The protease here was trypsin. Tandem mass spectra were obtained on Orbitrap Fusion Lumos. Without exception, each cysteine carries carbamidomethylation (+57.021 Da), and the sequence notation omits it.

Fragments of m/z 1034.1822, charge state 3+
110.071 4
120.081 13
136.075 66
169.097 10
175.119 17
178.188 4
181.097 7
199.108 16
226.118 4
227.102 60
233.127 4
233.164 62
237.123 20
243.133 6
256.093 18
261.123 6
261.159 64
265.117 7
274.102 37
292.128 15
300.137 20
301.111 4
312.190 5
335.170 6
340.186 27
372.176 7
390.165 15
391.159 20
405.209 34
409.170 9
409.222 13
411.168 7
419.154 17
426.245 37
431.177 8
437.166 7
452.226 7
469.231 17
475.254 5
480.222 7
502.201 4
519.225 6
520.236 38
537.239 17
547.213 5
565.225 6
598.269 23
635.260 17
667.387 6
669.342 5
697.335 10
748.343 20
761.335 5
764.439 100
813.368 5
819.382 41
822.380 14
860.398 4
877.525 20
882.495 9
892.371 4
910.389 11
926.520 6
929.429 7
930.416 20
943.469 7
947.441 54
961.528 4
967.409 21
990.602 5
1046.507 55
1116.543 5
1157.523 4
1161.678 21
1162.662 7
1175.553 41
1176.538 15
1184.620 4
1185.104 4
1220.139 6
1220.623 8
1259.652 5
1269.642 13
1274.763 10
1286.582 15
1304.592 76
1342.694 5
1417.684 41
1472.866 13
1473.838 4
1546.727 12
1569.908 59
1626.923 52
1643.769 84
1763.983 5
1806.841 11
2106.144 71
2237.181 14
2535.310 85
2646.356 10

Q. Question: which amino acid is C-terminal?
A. R, that is, arginine.

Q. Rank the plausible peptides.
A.
  GDTYQPAMMPSASHGPPTLGNLLPGAIPGPR 99%

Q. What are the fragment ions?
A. 110.071 [imm H], 136.075 [imm Y], 175.119 [y1], 226.118 [PGA internal], 256.093 [b3-H2O], 274.102 [b3], 300.137 [PAM internal], 312.190 [PTL internal], 409.170 [a4], 409.222 [y4-NH3], 419.154 [b4-H2O], 426.245 [y4], 431.177 [PAMM internal], 437.166 [b4], 480.222 [PSASH internal], 537.239 [PSASHG internal], 547.213 [b5-H2O], 565.225 [b5], 667.387 [y7], 764.439 [y8], 877.525 [y9], 882.495 [y18 2+], 961.528 [y20 2+], 990.602 [y10], 1161.678 [y12], 1184.620 [y24 2+], 1220.139 [y25 2+], 1259.652 [y26-H2O 2+], 1274.763 [y13], 1472.866 [y15], 1569.908 [y16], 1626.923 [y17], 1763.983 [y18], 2106.144 [y22], 2237.181 [y23], 2646.356 [y27-H2O]

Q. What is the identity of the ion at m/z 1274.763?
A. The peak at m/z 1274.763 belongs to y13, i.e. the last 13 residues (LGNLLPGAIPGPR), charge 1+.

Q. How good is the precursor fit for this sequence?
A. Referenced to the computed m/z of 1034.1829, the error is -0.7 ppm.